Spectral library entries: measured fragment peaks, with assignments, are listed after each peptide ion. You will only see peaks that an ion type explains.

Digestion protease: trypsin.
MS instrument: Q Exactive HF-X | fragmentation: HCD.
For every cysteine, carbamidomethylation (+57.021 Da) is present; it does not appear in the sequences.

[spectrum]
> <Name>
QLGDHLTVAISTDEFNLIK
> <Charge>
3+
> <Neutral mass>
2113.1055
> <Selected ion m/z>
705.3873
Peak m/z	rel_int	ion
102.0570	0.15	imm E
110.0732	0.22	imm H
120.0828	0.24	imm F
129.1040	0.16	y1-18
130.0883	0.18	y1-17
147.1150	0.42	y1
214.1583	0.21	a2
242.1532	0.11	b2
260.2010	0.18	y2
341.2226	0.18	internal-NLI
374.1975	0.35	b7-18^2+
374.6942	0.16	b7-17^2+
383.2048	0.15	b7^2+
423.7328	0.33	b8-18^2+
432.7392	0.17	b8^2+
459.2524	0.55	b9-18^2+
468.2579	0.28	b9^2+
487.3315	0.18	y4
534.2374	0.11	b5-17
634.4011	0.24	y5
647.3220	0.13	b6-17
664.3552	0.12	b6
748.3757	0.19	b7-17
763.4468	0.31	y6
765.4022	0.12	b7
846.4589	0.14	b8-18
847.4464	0.27	b8-17
864.4679	0.20	b8
878.4752	0.57	y7
917.4965	0.30	b9-18
918.4850	0.66	b9-17
935.5040	0.77	b9
979.5230	0.51	y8
1031.5603	0.17	b10-17
1032.5593	0.18	b10-17 13C
1066.5559	1.00	y9
1179.6426	0.17	y10
1250.6803	0.12	y11
Confidence: 0.99